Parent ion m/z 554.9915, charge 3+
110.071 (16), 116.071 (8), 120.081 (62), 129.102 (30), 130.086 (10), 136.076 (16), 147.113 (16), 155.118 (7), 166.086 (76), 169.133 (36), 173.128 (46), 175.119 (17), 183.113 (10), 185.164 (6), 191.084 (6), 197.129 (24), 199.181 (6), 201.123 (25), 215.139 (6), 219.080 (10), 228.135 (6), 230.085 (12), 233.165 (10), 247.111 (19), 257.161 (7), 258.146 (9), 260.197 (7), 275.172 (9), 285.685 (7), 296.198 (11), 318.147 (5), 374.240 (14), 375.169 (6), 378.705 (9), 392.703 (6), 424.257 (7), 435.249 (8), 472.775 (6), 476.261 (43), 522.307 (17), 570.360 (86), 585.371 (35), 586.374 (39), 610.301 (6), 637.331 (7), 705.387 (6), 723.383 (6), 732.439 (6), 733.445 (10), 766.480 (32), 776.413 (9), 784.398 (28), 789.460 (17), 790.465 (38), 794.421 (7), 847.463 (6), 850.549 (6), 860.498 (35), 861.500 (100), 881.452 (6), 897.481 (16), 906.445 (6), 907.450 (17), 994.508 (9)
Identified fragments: 110.071 -> imm(H), 120.081 -> imm(F), 129.102 -> y(1)-H2O, 130.086 -> y(1)-NH3, 147.113 -> y(1), 257.161 -> y(2)-H2O, 258.146 -> y(2)-NH3, 275.172 -> y(2), 285.685 -> y(5) 2+, 296.198 -> int(VPV), 374.240 -> y(3), 392.703 -> b(6) 2+, 424.257 -> int(PVVQ), 570.360 -> y(5), 637.331 -> b(5), 766.480 -> y(7), 784.398 -> b(6), 897.481 -> b(7)
Interpretation: KHLEEFLPVPVVQK (confidence 99%)
Modifications: none | Formula: C79H127N19O20 | Calculated monoisotopic mass: 1661.9505 Da | Mass error: +1.3 ppm | Backbone bonds with an ion: 7 of 13 | Order taken from the database: K1-E5, P8-V9, P10-V11
Likely also present: VM(+15.99)AGFPVTIR (2+, m/z 553.81): 175.119 -> y(1), 247.111 -> b(2), 318.147 -> b(3), 375.169 -> b(4), 585.371 -> y(5), 732.439 -> y(6), 789.460 -> y(7), 860.498 -> y(8)

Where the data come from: Peptides were generated by digestion with trypsin. Note that the data were acquired on Orbitrap Exploris 480 with HCD fragmentation.